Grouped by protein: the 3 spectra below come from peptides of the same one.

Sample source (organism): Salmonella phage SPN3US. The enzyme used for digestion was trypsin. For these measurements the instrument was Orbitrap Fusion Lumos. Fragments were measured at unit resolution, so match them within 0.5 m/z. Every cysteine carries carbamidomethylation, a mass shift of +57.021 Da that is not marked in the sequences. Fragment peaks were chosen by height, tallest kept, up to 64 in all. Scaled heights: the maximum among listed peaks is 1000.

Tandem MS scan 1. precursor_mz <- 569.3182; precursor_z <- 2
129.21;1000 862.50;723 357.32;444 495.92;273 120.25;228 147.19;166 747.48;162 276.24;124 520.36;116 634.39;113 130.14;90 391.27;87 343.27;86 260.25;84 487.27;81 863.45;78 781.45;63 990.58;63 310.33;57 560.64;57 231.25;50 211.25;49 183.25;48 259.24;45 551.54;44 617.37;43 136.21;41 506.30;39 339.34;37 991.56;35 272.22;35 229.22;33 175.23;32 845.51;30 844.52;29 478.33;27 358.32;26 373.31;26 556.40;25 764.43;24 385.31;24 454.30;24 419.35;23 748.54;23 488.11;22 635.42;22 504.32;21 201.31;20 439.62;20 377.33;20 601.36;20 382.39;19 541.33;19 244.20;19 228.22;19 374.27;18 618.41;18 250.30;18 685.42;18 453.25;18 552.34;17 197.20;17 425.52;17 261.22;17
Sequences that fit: {"FKDLNYPLK": "99%"}
Marked peaks: 147.19 y1 | 260.25 y2 | 357.32 y3 | 520.36 y4 | 634.39 y5 | 747.48 y6 | 862.50 y7 | 990.58 y8 | 495.92 y8²⁺ | 276.24 b2 | 391.27 b3 | 504.32 b4 | 781.45 b6 | 991.56 b8 | 129.21 y1-H2O | 339.34 y3-H2O | 617.37 y5-NH3 | 844.52 y7-H2O | 845.51 y7-NH3 | 259.24 b2-NH3 | 373.31 b3-H2O | 487.27 b4-NH3 | 601.36 b5-NH3 | 764.43 b6-NH3 | 136.21 imm(Y) | 358.32 y3+i | 488.11 b4-NH3+i | 635.42 y5+i | 748.54 y6+i | 863.45 y7+i

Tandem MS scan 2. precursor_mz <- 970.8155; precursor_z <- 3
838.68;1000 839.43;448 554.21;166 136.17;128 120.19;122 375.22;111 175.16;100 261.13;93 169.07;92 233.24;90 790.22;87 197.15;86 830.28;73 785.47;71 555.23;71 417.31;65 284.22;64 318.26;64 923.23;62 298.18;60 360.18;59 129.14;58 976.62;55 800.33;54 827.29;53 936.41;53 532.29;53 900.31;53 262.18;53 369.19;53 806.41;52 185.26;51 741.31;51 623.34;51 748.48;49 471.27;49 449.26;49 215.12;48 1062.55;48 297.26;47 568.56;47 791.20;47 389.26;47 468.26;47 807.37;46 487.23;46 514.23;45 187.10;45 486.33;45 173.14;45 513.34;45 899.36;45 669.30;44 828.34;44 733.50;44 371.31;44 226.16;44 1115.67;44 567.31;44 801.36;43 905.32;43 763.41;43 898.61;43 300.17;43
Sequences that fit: {"FLNFTGM(ox)LVPVPPGFNTYVMDHIER": "99%"}
Marked peaks: 175.16 y1 | 417.31 y3 | 554.21 y4 | 669.30 y5 | 800.33 y6 | 899.36 y7 | 1062.55 y8 | 741.31 y12²⁺ | 790.22 y13²⁺ | 838.68 y14²⁺ | 936.41 y16²⁺ | 261.13 b2 | 375.22 b3 | 623.34 b5 | 827.29 b7 | 233.24 a2 | 120.19 imm(F) | 136.17 imm(Y) | 555.23 y4+i

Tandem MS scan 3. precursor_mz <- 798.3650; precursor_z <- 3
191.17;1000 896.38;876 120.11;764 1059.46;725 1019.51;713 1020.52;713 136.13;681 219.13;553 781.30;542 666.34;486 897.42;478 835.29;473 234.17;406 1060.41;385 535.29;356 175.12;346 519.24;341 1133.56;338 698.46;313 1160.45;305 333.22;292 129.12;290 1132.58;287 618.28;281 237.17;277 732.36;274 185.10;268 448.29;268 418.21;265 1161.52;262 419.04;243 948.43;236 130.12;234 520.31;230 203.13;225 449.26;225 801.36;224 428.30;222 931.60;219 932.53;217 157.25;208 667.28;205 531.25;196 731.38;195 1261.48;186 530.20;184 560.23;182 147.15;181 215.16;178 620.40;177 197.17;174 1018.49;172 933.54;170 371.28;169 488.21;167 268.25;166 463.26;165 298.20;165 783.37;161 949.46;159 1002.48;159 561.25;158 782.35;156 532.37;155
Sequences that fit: {"AFSGSQQELALTTYDDMSDVSK": "99%"}
Marked peaks: 147.15 y1 | 234.17 y2 | 333.22 y3 | 448.29 y4 | 535.29 y5 | 268.25 y5²⁺ | 666.34 y6 | 781.30 y7 | 896.38 y8 | 1059.46 y9 | 530.20 y9²⁺ | 1160.45 y10 | 1261.48 y11 | 219.13 b2 | 835.29 b8 | 418.21 b8²⁺ | 948.43 b9 | 1019.51 b10 | 1132.58 b11 | 129.12 y1-H2O | 560.23 b6-H2O | 1002.48 b10-NH3 | 191.17 a2 | 120.11 imm(F) | 136.13 imm(Y) | 667.28 y6+i | 782.35 y7+i | 897.42 y8+i | 949.46 b9+i | 1060.41 y9+i

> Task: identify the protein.
Uncharacterized protein (SPN3US_0214, G5DEV7).

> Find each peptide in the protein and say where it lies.
AFSGSQQELALTTYDDMSDVSK (23-44), FLNFTGMLVPVPPGFNTYVMDHIER (51-75), FKDLNYPLK (116-124).

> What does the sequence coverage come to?
Coverage = 56/251 residues = 22%.